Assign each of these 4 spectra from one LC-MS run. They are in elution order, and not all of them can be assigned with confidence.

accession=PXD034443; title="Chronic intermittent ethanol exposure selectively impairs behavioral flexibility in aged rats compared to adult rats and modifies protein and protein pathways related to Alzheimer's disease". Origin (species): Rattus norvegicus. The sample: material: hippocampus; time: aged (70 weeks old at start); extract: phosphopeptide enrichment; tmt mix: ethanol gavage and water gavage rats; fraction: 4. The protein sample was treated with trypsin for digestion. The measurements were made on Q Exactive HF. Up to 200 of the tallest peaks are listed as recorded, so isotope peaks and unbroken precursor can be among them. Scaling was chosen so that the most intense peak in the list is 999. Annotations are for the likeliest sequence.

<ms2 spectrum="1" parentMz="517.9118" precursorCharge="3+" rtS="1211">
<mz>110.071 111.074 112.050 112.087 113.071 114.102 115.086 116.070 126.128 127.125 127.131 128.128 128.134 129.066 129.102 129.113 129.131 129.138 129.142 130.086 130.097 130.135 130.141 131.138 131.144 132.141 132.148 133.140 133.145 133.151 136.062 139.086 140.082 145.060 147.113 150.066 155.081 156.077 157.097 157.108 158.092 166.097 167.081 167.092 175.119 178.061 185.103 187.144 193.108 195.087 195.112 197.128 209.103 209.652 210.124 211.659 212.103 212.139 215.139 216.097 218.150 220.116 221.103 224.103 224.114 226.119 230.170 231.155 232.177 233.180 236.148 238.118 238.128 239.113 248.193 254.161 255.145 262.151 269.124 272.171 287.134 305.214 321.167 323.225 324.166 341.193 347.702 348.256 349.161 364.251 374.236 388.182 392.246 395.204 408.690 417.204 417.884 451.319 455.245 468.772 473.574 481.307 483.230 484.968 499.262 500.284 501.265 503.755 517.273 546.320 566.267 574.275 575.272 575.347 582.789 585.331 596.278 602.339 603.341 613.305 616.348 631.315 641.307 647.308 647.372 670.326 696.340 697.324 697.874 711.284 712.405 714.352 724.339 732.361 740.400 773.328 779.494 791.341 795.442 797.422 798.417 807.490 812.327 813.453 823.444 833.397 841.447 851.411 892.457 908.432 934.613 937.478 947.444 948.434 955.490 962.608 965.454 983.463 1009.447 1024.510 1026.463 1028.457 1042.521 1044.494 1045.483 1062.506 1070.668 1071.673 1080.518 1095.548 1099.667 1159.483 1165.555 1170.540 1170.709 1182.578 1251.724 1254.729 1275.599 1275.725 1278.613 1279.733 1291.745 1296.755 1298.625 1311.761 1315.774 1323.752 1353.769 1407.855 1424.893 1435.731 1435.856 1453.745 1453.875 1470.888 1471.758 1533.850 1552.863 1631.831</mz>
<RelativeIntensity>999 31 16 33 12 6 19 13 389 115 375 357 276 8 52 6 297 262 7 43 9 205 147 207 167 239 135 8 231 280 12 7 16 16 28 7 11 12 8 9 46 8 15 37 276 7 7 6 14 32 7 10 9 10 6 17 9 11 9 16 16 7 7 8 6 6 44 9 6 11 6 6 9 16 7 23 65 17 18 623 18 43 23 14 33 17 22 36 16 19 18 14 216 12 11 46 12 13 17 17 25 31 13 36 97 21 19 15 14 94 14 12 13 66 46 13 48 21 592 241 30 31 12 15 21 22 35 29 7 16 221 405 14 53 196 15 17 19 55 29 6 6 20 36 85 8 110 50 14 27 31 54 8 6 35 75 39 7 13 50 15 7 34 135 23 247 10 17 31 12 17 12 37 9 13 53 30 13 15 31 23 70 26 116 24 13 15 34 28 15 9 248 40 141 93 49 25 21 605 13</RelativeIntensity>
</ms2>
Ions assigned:
* 175.12 = y1
* 272.17 = y2
* 711.28 = y6
* 812.33 = y7
* 392.25 = b1
* 546.32 = b3
* 603.34 = b4
* 740.40 = b5
* 841.45 = b6
* 955.49 = b7
* 1042.52 = b8
* 157.11 = y1-18
* 158.09 = y1-17
* 254.16 = y2-18
* 255.15 = y2-17
* 341.19 = y3-98
* 499.26 = y5-98
* 613.31 = y6-98
* 714.35 = y7-98
* 851.41 = y8-98
* 908.43 = y9-98
* 965.45 = y10-98
* 483.23 = y10-98(2+)
* 1062.51 = y11-98
* 585.33 = b4-18
* 823.44 = b6-18
* 937.48 = b7-18
* 1024.51 = b8-18
* 1095.55 = b9-18
* 1182.58 = b10-98
* 364.25 = a1
* 575.35 = a4
* 712.41 = a5
* 813.45 = a6
* 155.08 = int PG
* 167.09 = int GH-28
* 195.09 = int GH
* 212.10 = int PGG
* 216.10 = int TN
* 221.10 = int HT-18
* 239.11 = int HT
* 349.16 = int PGGH
* 110.07 = immonium H
* 112.09 = immonium R-17
* 129.11 = immonium R
* 305.21 = intact tag
* 126.13 = reporter
* 127.13 = reporter
* 127.13 = reporter
* 128.13 = reporter
* 128.13 = reporter
* 129.13 = reporter
* 129.14 = reporter
* 129.14 = reporter
* 130.14 = reporter
* 130.14 = reporter
* 131.14 = reporter
* 131.14 = reporter
* 132.14 = reporter
* 132.15 = reporter
* 133.14 = reporter
* 133.15 = reporter
* 133.15 = reporter
* 111.07 = immonium H isotope
Peptide call: [TMTpro]-SPGGHTNSAS[Phospho]PR
Probability: 0.99

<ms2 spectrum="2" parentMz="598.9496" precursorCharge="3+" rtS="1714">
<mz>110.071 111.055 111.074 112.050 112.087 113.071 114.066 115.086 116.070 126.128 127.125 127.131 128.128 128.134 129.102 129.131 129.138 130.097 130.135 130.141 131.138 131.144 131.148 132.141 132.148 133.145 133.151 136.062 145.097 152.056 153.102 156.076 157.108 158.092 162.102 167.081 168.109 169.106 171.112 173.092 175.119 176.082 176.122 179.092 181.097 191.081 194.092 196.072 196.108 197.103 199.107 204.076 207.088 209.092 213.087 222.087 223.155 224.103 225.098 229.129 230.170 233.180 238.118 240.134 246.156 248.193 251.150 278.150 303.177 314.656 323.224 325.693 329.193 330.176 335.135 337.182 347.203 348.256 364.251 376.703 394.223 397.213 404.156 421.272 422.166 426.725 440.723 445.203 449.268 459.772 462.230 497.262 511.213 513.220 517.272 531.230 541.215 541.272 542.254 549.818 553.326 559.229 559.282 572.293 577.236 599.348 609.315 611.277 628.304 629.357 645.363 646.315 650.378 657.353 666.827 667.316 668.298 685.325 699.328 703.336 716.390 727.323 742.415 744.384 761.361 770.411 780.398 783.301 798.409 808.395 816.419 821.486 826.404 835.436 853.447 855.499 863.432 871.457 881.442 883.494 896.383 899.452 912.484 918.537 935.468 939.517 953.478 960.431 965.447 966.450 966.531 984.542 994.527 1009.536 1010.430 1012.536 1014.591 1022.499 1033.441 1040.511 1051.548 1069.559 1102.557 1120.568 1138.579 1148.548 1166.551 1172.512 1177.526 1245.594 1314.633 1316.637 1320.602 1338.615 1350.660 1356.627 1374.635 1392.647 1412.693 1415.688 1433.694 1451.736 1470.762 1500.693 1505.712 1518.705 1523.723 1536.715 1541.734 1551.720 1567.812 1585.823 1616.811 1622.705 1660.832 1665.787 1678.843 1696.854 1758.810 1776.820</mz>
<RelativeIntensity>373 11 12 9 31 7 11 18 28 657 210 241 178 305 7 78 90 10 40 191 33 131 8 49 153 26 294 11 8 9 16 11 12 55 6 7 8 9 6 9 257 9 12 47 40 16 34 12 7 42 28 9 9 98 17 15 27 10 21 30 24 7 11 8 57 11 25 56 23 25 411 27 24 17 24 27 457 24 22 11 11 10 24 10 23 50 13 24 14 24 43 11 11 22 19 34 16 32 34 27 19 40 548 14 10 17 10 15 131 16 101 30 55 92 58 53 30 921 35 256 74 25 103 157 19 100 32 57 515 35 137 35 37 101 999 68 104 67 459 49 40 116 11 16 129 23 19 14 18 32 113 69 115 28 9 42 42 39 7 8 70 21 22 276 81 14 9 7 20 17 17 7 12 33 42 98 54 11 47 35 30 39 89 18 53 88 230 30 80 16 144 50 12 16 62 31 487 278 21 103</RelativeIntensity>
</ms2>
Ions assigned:
* 175.12 = y1
* 246.16 = y2
* 347.20 = y3
* 462.23 = y4
* 559.28 = y5
* 783.30 = y7
* 896.38 = y8
* 1033.44 = y9
* 899.45 = b6
* 1012.54 = b7
* 1069.56 = b8
* 157.11 = y1-18
* 158.09 = y1-17
* 229.13 = y2-17
* 329.19 = y3-18
* 330.18 = y3-17
* 445.20 = y4-17
* 541.27 = y5-18
* 542.25 = y5-17
* 628.30 = y6-98
* 314.66 = y6-98(2+)
* 685.33 = y7-98
* 798.41 = y8-98
* 935.47 = y9-98
* 1022.50 = y10-98
* 1166.55 = y12-98
* 657.35 = b4-18
* 744.38 = b5-18
* 881.44 = b6-18
* 994.53 = b7-18
* 1051.55 = b8-18
* 1138.58 = b9-98
* 1350.66 = b11-98
* 871.46 = a6
* 984.54 = a7
* 145.10 = int TA-28
* 171.11 = int LG
* 173.09 = int TA
* 197.10 = int SH-28
* 207.09 = int SH-18
* 213.09 = int PD
* 223.16 = int HL-28
* 225.10 = int SH
* 251.15 = int HL
* 110.07 = immonium H
* 112.09 = immonium R-17
* 126.13 = reporter
* 127.13 = reporter
* 127.13 = reporter
* 128.13 = reporter
* 128.13 = reporter
* 129.13 = reporter
* 129.14 = reporter
* 130.14 = reporter
* 130.14 = reporter
* 131.14 = reporter
* 131.14 = reporter
* 131.15 = reporter
* 132.14 = reporter
* 132.15 = reporter
* 133.15 = reporter
* 133.15 = reporter
* 111.07 = immonium H isotope
* 176.12 = y1 isotope
Peptide call: [TMTpro]-EPGSSHLGS[Phospho]PDTAR
Probability: 0.99

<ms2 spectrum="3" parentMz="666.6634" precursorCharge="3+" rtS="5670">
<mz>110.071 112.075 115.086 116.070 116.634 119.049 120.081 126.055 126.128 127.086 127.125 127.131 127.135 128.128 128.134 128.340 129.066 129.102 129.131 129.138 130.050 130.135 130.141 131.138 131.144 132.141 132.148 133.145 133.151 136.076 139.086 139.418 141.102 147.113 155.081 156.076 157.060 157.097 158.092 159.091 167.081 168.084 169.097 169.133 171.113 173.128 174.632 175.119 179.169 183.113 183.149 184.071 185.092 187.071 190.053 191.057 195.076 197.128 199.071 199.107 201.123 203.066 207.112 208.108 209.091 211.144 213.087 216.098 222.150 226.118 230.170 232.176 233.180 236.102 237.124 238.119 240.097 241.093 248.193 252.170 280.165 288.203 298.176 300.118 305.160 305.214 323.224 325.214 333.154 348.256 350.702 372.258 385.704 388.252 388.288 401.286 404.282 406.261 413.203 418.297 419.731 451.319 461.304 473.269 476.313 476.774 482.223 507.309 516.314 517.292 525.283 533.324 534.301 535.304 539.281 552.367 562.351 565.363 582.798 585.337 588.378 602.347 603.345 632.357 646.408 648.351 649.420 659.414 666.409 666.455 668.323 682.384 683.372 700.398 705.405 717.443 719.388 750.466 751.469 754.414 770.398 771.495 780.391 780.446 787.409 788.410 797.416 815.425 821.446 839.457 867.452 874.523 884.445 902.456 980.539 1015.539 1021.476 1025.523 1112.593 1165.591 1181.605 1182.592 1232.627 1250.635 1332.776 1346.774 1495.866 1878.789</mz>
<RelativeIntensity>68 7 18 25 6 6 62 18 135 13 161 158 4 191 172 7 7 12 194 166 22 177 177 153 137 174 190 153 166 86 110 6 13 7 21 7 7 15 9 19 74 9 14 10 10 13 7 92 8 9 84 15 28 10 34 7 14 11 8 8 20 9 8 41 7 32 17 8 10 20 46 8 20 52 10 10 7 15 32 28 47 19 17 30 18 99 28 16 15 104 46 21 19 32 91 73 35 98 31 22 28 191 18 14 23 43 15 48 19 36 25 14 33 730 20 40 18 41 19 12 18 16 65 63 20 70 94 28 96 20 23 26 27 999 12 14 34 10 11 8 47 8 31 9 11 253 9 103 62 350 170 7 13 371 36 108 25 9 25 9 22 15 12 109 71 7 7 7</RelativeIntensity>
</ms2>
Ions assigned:
* 175.12 = y1
* 288.20 = y2
* 401.29 = y3
* 516.31 = y4
* 603.35 = y5
* 700.40 = y6
* 350.70 = y6(2+)
* 815.43 = y7
* 902.46 = y8
* 1015.54 = y9
* 1112.59 = y10
* 406.26 = b1
* 535.30 = b2
* 632.36 = b3
* 719.39 = b4
* 158.09 = y1-17
* 585.34 = y5-18
* 682.38 = y6-18
* 683.37 = y6-17
* 797.42 = y7-18
* 884.45 = y8-18
* 1181.61 = y11-98
* 517.29 = b2-18
* 788.41 = b5-98
* 507.31 = a2
* 157.10 = int PS-28
* 167.08 = int PS-18
* 173.13 = int LS-28
* 183.11 = int LS-18
* 183.15 = int PL-28
* 185.09 = int PS
* 201.12 = int LS
* 203.07 = int SD
* 211.14 = int PL
* 213.09 = int DP
* 280.17 = int PLS-18
* 298.18 = int PLS
* 300.12 = int SDP
* 413.20 = int PLSD
* 305.21 = intact tag
* 126.13 = reporter
* 127.13 = reporter
* 127.13 = reporter
* 127.14 = reporter
* 128.13 = reporter
* 128.13 = reporter
* 129.13 = reporter
* 129.14 = reporter
* 130.14 = reporter
* 130.14 = reporter
* 131.14 = reporter
* 131.14 = reporter
* 132.14 = reporter
* 132.15 = reporter
* 133.15 = reporter
* 133.15 = reporter
* 168.08 = int PS-18 isotope
Peptide call: [TMTpro]-TEPSS[Phospho]PLSDPSDIIR
Probability: 0.98

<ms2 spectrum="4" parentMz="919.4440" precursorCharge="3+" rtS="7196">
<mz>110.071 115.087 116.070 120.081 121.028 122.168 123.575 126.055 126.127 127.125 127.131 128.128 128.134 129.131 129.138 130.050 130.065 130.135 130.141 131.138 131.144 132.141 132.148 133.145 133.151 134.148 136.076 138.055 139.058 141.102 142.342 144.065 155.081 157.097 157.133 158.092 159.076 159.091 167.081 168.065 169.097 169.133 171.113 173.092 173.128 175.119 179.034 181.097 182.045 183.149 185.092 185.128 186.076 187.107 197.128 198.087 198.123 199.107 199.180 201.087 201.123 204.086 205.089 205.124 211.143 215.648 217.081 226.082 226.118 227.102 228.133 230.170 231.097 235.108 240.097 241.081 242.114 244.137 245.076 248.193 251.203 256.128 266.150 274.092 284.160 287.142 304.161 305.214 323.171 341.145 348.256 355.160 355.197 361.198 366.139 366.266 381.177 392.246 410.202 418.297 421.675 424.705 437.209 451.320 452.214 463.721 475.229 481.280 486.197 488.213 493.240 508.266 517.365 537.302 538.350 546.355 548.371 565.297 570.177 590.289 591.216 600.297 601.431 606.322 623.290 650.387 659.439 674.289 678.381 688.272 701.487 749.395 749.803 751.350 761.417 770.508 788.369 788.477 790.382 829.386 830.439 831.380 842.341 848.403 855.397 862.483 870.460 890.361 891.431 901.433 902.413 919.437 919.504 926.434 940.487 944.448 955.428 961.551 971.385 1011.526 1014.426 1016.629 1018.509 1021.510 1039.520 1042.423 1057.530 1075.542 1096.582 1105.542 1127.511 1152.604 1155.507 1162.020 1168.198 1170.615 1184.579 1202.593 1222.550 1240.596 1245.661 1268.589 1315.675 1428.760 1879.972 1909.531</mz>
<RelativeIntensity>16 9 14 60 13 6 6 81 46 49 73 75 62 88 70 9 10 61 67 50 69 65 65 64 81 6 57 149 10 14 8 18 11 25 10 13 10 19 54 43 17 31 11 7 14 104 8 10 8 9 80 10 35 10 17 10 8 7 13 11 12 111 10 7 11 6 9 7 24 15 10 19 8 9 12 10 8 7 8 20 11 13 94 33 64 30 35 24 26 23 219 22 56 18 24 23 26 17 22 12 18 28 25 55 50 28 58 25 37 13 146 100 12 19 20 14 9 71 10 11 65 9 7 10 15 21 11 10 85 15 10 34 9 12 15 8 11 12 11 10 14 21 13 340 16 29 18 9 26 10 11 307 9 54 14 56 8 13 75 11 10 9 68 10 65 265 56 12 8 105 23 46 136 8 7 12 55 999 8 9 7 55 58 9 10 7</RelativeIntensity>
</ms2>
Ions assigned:
* 175.12 = y1
* 361.20 = y2
* 508.27 = y3
* 623.29 = y4
* 751.35 = y5
* 848.40 = y6
* 424.71 = y6(2+)
* 1018.51 = y8
* 1105.54 = y9
* 1202.59 = y10
* 1315.68 = y11
* 1428.76 = y12
* 1879.97 = y17
* 940.49 = y17(2+)
* 287.14 = b2
* 158.09 = y1-17
* 831.38 = y6-17
* 901.43 = y7-18
* 902.41 = y7-17
* 1184.58 = y10-18
* 919.44 = parent(3+)
* 226.12 = int PAG
* 266.15 = int PPA
* 284.16 = int PSV
* 323.17 = int PPAG
* 341.15 = int PQD
* 355.16 = int PGEA
* 355.20 = int PSVA
* 381.18 = int PPGE
* 410.20 = int PPAGS
* 452.21 = int PPGEA
* 488.21 = int PQDF
* 565.30 = int PPGEAL
* 591.22 = int PPAGST[Phospho]
* 674.29 = int PQDFW
* 120.08 = immonium F
* 159.09 = immonium W
* 126.13 = reporter
* 127.13 = reporter
* 127.13 = reporter
* 128.13 = reporter
* 128.13 = reporter
* 129.13 = reporter
* 129.14 = reporter
* 130.14 = reporter
* 130.14 = reporter
* 131.14 = reporter
* 131.14 = reporter
* 132.14 = reporter
* 132.15 = reporter
* 133.15 = reporter
* 133.15 = reporter
* 134.15 = reporter
Peptide call: [Acetyl]-MIPPAGST[Phospho]PPGEALIPSVAPQDFWR
Probability: 0.75
Other contenders: [Acetyl]-MIPPAGS[Phospho]TPPGEALIPSVAPQDFWR (0.25)